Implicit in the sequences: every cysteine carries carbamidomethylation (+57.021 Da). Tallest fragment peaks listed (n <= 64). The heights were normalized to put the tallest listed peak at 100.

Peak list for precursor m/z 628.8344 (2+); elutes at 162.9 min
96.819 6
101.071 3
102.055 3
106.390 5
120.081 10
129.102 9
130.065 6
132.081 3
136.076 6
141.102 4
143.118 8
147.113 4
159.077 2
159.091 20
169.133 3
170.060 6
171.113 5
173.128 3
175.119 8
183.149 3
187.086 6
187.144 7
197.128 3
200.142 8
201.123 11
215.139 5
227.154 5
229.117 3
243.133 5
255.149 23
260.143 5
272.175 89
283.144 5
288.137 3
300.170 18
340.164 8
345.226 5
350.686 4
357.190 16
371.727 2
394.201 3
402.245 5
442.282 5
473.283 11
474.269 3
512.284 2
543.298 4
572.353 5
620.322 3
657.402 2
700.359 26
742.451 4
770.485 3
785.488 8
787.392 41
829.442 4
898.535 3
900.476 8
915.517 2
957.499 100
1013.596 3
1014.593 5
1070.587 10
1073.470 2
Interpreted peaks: Imm-E = 102.055, int. IG-CO = 143.118, Imm-W = 159.091, int. IG = 171.113, int. IS-CO = 173.128, y1 = 175.119, int. IS = 201.123, int. EL-CO = 215.139, int. EL = 243.133, a2 = 272.175, b2 = 300.170, y3 = 345.226, y6++ = 350.686, b3 = 357.190, y7++ = 394.201, y4 = 474.269, parent-NH3++ = 620.322, y6 = 700.359, y7 = 787.392, y8 = 900.476, y9 = 957.499, y10 = 1070.587
Peptide: WIGISPEELGR, almost certain, 99%
Mods: none
Elemental formula: C57H89N15O17
Mass error: -1.5 ppm
Intensity explained: 64%
Bond coverage: 8 of 10
Order taken from the database: P6-E7, L9-G10

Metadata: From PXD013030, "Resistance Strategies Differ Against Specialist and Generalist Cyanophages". Experimental condition: organism: Synechococcus; treatment: uninfected. Digestion was done with trypsin. The fragmentation method was HCD, and the measurements were made on Q Exactive.